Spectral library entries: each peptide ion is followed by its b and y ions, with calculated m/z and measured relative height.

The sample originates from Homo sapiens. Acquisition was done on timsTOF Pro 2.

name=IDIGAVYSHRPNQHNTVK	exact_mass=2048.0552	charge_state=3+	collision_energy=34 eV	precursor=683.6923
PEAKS
399.224 , 79 b4
659.342 , 100 y11²⁺
732.393 , 69 b7
825.927 , 10 y14²⁺
854.437 , 62 y15²⁺
910.979 , 65 y16²⁺
968.493 , 73 y17²⁺

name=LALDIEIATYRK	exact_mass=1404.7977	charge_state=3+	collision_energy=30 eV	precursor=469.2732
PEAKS
233.642 , 8 y3²⁺
284.166 , 7 y4²⁺
298.213 , 4 b3
303.214 , 5 y2
319.685 , 10 y5²⁺
376.227 , 13 y6²⁺
413.239 , 22 b4
440.748 , 8 y7²⁺
466.277 , 10 y3
497.290 , 7 y8²⁺
526.324 , 5 b5
554.803 , 7 y9²⁺
567.325 , 33 y4
611.346 , 9 y10²⁺
638.362 , 100 y5
646.864 , 9 y11²⁺
655.366 , 3 b6
751.446 , 63 y6
768.450 , 5 b7
880.489 , 33 y7
993.573 , 11 y8
1108.600 , 18 y9
1221.684 , 3 y10

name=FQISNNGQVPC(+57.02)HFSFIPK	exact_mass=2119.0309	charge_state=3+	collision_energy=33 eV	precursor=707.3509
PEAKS
276.134 , 66 b2
476.250 , 63 b4
566.784 , 100 y9²⁺
590.293 , 59 b5
591.350 , 68 y5
691.817 , 68 b12²⁺
738.419 , 80 y6
808.867 , 44 b14²⁺
882.402 , 44 b15²⁺
889.416 , 52 b8
986.989 , 63 y17²⁺
987.470 , 76 b17²⁺
988.485 , 66 b9
1035.508 , 29 y8
1132.561 , 25 y9
1231.629 , 67 y10

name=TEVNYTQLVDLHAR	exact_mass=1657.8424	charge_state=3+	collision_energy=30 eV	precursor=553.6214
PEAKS
231.098 , 93 b2
383.215 , 28 y3
476.272 , 67 y8²⁺
496.299 , 67 y4
526.796 , 70 y9²⁺
607.272 , 30 b5
608.328 , 57 y10²⁺
611.326 , 100 y5
665.349 , 88 y11²⁺
708.320 , 19 b6
710.394 , 38 y6
714.883 , 93 y12²⁺
779.405 , 41 y13²⁺
823.478 , 41 y7
836.378 , 31 b7
949.463 , 26 b8
951.537 , 33 y8
1052.585 , 49 y9
1215.648 , 21 y10

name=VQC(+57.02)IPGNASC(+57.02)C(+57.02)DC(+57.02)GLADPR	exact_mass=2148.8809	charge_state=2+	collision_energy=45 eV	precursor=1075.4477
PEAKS
272.172 , 86 y2
388.165 , 100 b3
458.236 , 48 y4
501.249 , 39 b4
628.341 , 67 y6
655.323 , 20 b6
769.366 , 36 b7
788.372 , 26 y7
840.403 , 70 b8
903.399 , 7 y8
1310.492 , 59 y11
1649.646 , 18 y15

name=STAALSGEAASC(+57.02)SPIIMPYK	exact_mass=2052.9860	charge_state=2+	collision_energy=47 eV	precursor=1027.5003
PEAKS
260.124 , 44 b3
331.161 , 66 b4
407.229 , 100 y3
444.245 , 52 b5
538.269 , 62 y4
651.353 , 45 y5
717.341 , 22 b8
788.378 , 28 b9
859.416 , 47 b10
861.490 , 42 y7
1108.553 , 28 y9
1195.585 , 23 y10
1266.622 , 34 y11
1337.659 , 15 y12
1523.723 , 43 y14

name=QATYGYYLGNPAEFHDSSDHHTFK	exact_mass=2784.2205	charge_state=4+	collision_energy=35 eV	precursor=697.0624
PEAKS
294.181 , 28 y2
301.151 , 22 b3
395.229 , 44 y3
464.214 , 31 b4
479.723 , 24 y8²⁺
521.235 , 32 b5
532.288 , 46 y4
605.765 , 35 y10²⁺
669.347 , 59 y5
679.300 , 43 y11²⁺
684.299 , 57 b6
743.821 , 82 y12²⁺
779.339 , 33 y13²⁺
784.374 , 21 y6
827.866 , 81 y14²⁺
847.362 , 70 b7
871.406 , 46 y7
884.887 , 32 y15²⁺
913.398 , 100 y16²⁺
914.402 , 86 b16²⁺
958.438 , 30 y8
960.446 , 32 b8
969.940 , 42 y17²⁺
1001.434 , 23 b18²⁺
1017.468 , 26 b9
1051.472 , 44 y18²⁺
1073.465 , 25 y9
1210.524 , 25 y10
1357.592 , 19 y11

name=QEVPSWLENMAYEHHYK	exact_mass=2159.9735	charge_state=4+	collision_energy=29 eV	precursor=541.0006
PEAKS
258.108 , 19 b2
310.176 , 23 y2
357.172 , 100 y5²⁺
357.177 , 93 b3
438.704 , 39 y6²⁺
447.235 , 72 y3
454.230 , 30 b4
474.222 , 31 y7²⁺
539.742 , 59 y8²⁺
541.262 , 76 b5
584.294 , 46 y4
596.764 , 88 y9²⁺
661.285 , 47 y10²⁺
713.337 , 71 y5
717.827 , 88 y11²⁺
727.341 , 81 b6
810.867 , 25 y12²⁺
840.425 , 18 b7
854.383 , 20 y13²⁺
876.400 , 72 y6
947.437 , 50 y7
969.468 , 13 b8
1078.478 , 28 y8
1192.520 , 21 y9
1321.563 , 14 y10

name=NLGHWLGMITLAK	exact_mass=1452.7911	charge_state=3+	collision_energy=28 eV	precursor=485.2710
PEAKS
228.134 , 35 b2
331.234 , 16 y3
422.215 , 27 b4
432.282 , 55 y4
545.366 , 100 y5
562.289 , 20 b10²⁺
585.329 , 41 y10²⁺
608.294 , 29 b5
613.839 , 49 y11²⁺
618.832 , 48 b11²⁺
670.381 , 44 y12²⁺
676.406 , 30 y6
721.378 , 37 b6
733.428 , 96 y7
778.399 , 34 b7
846.512 , 30 y8
909.440 , 40 b8
1032.591 , 21 y9
1123.572 , 24 b10

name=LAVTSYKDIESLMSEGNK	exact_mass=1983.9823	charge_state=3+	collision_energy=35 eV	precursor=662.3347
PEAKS
284.197 , 18 b3
318.177 , 20 y3
333.150 , 31 y6²⁺
496.277 , 31 b9²⁺
534.252 , 100 y5
635.340 , 23 b6
660.856 , 27 b12²⁺
665.292 , 85 y6
675.832 , 34 y12²⁺
757.364 , 30 y13²⁺
778.376 , 21 y7
800.880 , 13 y14²⁺
834.413 , 3 b15²⁺
851.404 , 39 y15²⁺
865.408 , 34 y8
878.462 , 30 b8
900.938 , 40 y16²⁺
936.456 , 24 y17²⁺
991.546 , 47 b9
994.451 , 20 y9
1107.535 , 13 y10
1120.589 , 17 b10
1222.562 , 12 y11
1320.705 , 15 b12